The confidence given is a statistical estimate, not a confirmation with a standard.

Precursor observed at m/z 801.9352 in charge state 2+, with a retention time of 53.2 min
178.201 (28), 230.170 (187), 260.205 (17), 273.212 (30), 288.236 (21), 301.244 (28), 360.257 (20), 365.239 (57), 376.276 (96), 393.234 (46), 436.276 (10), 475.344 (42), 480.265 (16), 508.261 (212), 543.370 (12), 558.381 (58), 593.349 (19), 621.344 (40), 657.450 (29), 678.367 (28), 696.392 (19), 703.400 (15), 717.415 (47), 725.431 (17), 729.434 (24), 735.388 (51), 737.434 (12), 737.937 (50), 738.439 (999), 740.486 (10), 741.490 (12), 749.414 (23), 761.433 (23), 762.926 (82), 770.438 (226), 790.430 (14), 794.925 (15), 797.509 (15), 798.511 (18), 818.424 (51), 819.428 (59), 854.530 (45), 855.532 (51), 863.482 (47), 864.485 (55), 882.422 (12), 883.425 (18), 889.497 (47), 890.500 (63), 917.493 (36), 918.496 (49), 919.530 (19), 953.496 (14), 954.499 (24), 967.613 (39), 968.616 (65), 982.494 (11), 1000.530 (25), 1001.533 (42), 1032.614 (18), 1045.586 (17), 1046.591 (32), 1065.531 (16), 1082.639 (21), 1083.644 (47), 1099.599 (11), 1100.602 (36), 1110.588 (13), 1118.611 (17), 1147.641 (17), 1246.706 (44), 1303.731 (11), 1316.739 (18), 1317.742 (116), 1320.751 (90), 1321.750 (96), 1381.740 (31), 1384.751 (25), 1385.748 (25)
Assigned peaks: 230.17 -> whole tag, 365.24 -> a_1, 376.28 -> y_1, 393.23 -> b_1, 475.34 -> y_2, 480.27 -> a_2, 508.26 -> b_2, 558.38 -> y_3-CH4SO, 593.35 -> a_3, 621.34 -> b_3, 657.45 -> y_4-CH4SO, 678.37 -> b_4, 735.39 -> b_5, 818.42 -> b_6-CH4SO, 882.42 -> b_6, 917.49 -> b_7-CH4SO
Putative peptide: (tmt)-YDLGGM(ox)VM(ox)VK(tmt), 0.90
Modified residues: a TMT 6/10/11-plex tag on the N-terminus, oxidation on M6, oxidation on M8 and a TMT 6/10/11-plex tag on K10 | Precursor mass error: -0.3 ppm | Intensity explained: 24% | Backbone bonds with an ion: 8 of 9 | From protein: Nicotinate-nucleotide pyrophosphorylase [carboxylating] (Qprt, Q91X91) | Protein positions: 162-171 | Neutral mass: 1601.856 Da

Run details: Organism: Mus musculus. Recorded for this sample: run type: fraction series; material: liver; genotype: Hlcs floxed; time: 24 h fasted; tmt mix: eGFP-injected control and iCre-injected Hlcs liver knockout; fraction: 5. Peptides were generated by digestion with trypsin. For these measurements the instrument was Orbitrap Fusion Lumos and fragmentation was done by HCD.